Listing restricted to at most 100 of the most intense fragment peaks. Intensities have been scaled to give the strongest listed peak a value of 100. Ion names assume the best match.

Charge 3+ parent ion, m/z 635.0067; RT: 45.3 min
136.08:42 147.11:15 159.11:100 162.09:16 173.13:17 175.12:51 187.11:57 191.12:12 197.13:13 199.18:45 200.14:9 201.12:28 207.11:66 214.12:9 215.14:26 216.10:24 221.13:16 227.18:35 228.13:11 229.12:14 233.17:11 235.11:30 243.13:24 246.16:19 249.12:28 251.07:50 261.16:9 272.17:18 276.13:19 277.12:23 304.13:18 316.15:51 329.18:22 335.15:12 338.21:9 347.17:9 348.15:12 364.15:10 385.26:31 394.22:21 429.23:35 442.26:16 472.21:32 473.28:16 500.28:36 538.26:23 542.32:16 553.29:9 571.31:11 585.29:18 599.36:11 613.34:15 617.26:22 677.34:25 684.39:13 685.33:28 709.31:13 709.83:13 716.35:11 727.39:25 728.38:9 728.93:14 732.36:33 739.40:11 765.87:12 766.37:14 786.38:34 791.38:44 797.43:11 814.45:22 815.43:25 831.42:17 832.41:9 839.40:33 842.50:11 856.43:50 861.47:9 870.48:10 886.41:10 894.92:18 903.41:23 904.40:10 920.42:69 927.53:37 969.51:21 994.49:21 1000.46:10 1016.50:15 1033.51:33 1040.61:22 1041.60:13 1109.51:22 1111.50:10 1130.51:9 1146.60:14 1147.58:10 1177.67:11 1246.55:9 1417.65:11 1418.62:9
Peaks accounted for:
175.12 y1
246.16 y2
473.28 y4
677.34 y6
791.38 y7
920.42 y8
1033.51 y9
1146.60 y10
187.11 b2
316.15 b3
429.23 b4
542.32 b5
613.34 y6-64
727.39 y7-64
856.43 y8-64
903.41 y8-17
969.51 y9-64
739.40 b7-18
159.11 a2
329.18 int(ISQ)
442.26 int(IISQ)
Interpretation: SVEIISQLIENGM(+15.99)NIAR
Certainty: 90%
Mods: oxidation on M13
Formula: C80H139N23O28S
Calculated mass: 1901.9881 Da
Matched intensity: 32%
Cleavages seen: 12 of 16
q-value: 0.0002
Order not fixed by the main ion series: S1-V2, S6-Q7, G12-M13, N14-I15

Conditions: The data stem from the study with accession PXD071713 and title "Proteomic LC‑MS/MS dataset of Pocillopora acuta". The sample was sourced from Pocillopora acuta. Experimental condition: material: whole larvae (pool of 10); time: planula larva. The digesting enzyme was trypsin. Mass spectrometer Q Exactive HF, fragmentation HCD.